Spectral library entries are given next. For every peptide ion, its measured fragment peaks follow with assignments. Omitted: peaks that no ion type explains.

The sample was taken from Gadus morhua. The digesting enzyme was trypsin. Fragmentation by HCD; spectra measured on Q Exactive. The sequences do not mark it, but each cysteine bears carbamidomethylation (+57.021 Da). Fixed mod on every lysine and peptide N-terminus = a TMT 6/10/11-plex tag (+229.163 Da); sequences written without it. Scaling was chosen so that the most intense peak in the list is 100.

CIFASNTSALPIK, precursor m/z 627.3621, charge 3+
(586.41,100) y3
(376.28,49) y1
(721.39,37) b4
(650.35,30) b3
(230.17,25) whole tag
(808.42,22) b5
(503.28,20) b2
(489.36,19) y2
(293.71,12) y3 2+
(922.47,12) b6
(120.08,10) Imm-F
(790.41,10) b5-H2O
(390.20,8) b1
(699.50,7) y4
(1181.58,5) b9
(1092.53,5) b8-H2O
(1110.55,4) b8
(202.08,4) internal SN
(475.29,4) a2
(1163.57,3) b9-H2O
(198.09,3) internal NT-H2O
(770.53,3) y5
(622.36,3) a3
(216.10,3) internal NT
(1023.51,2) b7
Match confidence: almost certain, 99%

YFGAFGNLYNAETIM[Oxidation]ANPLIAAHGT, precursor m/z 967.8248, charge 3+
(110.07,100) Imm-H
(986.49,94) b7
(668.36,64) b4
(230.17,63) whole tag
(1099.58,51) b8
(136.08,44) Imm-Y
(314.15,42) y3
(120.08,42) Imm-F
(815.43,33) b5
(872.45,32) b6
(393.23,21) b1
(779.44,19) y8
(195.09,19) internal HG
(597.32,17) b3
(296.14,14) y3-H2O
(456.22,13) y5
(540.30,13) b2
(1262.63,12) b9
(1071.58,12) a8
(385.18,12) y4
(1376.68,11) b10
(319.14,10) internal FGN
(211.14,10) internal PL
(228.13,9) internal NL
(958.50,9) a7
(209.10,9) internal AH
(280.14,8) internal AAH
(200.14,8) internal NL-CO
(212.10,8) internal NP
Match confidence: almost certain, 99%

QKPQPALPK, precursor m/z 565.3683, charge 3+
(230.17,100) whole tag
(473.33,68) y2
(376.28,51) y1
(470.80,29) b4 2+
(554.85,26) b6 2+
(754.50,22) y5
(358.25,16) b2 2+
(358.23,12) b1
(611.89,9) b7 2+ 13C
(611.39,7) b7 2+
(586.41,6) y3
(715.49,6) b2
(979.61,5) y7
Match confidence: almost certain, 99%

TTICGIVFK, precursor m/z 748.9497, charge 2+
(230.17,100) whole tag
(376.28,59) y1
(875.49,52) b6
(523.34,52) y2
(762.40,46) b5
(432.27,42) b2
(622.41,42) y3
(952.55,40) y6
(974.55,34) b7
(331.22,29) b1
(792.52,28) y5
(545.35,28) b3
(847.49,23) a6
(705.38,18) b4
(517.36,17) a3
(1166.68,13) y8
(1065.63,13) y7
(303.22,12) a1
(735.50,11) y4
(677.39,10) a4
(1121.62,10) b8
(404.27,9) a2
(414.25,9) b2-H2O
(120.08,9) Imm-F
(331.14,8) internal ICG
(218.06,8) internal CG
(739.94,8) precursor-H2O 2+
Match confidence: almost certain, 99%

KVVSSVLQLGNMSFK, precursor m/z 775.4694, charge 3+
(230.17,100) whole tag
(529.85,98) b6 2+
(650.42,86) b8 2+
(586.39,85) b7 2+
(480.32,82) b5 2+
(912.48,79) y6
(376.28,77) y1
(610.38,65) y3
(523.34,43) y2
(120.08,33) Imm-F
(1025.57,33) y7
(1171.78,27) b7
(1058.70,27) b6
(741.42,25) y4
(436.80,21) b4 2+
(959.63,20) b5
(393.29,20) b3 2+
(855.46,18) y5
(520.85,15) b6-H2O 2+
(471.31,14) b5-H2O 2+
(587.43,13) b1
(785.57,12) b3
(242.15,12) internal LQ
(1299.84,11) b8
(1153.62,11) y8
(1136.60,10) y8-NH3
(686.50,9) b2
(735.98,9) b10 2+ 13C
(895.45,9) y6-NH3
(706.96,8) b9 2+
(735.48,8) b10 2+
(1030.70,7) a6
(1266.71,7) y9
(931.63,7) a5
(568.80,7) y8-NH3 2+
(872.60,7) b4
(941.62,6) b5-H2O
Match confidence: almost certain, 99%

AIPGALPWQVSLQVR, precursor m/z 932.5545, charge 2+
(301.21,100) b1
(1450.81,82) y13
(414.29,67) b2
(230.17,55) whole tag
(386.30,32) a2
(1112.62,30) y9
(273.21,25) a1
(752.49,21) b6
(639.40,15) b5
(226.12,13) internal PGA
(412.20,13) internal PWQ
(175.12,11) y1
(1563.90,8) y14
(611.41,6) a5
(284.14,5) internal PW
(1353.76,5) y12
(339.20,5) internal IPGA
(568.37,5) b4
(511.27,5) internal PWQV
(1433.79,5) y13-NH3
(1015.57,5) y8
(1225.70,4) y10
(159.09,4) Imm-W
(677.38,4) y12 2+
(158.09,4) y1-NH3
(155.08,4) internal PG
(602.36,4) y5
(256.14,3) internal PW-CO
(211.14,3) internal IP
Match confidence: almost certain, 99%